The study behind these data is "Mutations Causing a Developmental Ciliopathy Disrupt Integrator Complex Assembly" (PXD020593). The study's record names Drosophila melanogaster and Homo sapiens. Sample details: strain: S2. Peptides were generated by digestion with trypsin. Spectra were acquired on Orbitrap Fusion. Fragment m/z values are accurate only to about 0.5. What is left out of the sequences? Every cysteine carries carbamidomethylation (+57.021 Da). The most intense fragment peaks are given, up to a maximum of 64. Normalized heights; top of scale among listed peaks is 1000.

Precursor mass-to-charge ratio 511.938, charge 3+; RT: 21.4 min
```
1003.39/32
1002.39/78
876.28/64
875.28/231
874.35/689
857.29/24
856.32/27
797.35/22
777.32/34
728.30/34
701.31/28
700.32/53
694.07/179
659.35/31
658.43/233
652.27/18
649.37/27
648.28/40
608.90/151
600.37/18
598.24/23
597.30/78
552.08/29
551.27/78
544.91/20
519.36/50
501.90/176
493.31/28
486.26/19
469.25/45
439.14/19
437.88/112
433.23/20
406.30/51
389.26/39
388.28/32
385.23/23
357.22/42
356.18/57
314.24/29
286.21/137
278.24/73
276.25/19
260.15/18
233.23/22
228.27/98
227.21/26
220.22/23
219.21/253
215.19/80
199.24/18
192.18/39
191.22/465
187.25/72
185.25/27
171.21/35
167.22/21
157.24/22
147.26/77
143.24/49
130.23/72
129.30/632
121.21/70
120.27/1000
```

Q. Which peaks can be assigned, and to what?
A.
120.27,imm. F
129.30,y1-H2O
147.26,y1
191.22,a2
219.21,b2
278.24,y2
388.28,y3-H2O
406.30,y3
433.23,b4
437.88,y7^2
501.90,y8^2
519.36,y4
608.90,y10^2
648.28,y5
658.43,y11^2
694.07,y12^2
777.32,y6
874.35,y7
875.28,y7 M+1

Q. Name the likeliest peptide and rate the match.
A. FAVDVKPEEIQMK (99%)

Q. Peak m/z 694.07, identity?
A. m/z 694.07: y12^2, the last 12 residues (AVDVKPEEIQMK), charge 2+.

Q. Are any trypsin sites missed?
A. Zero missed sites.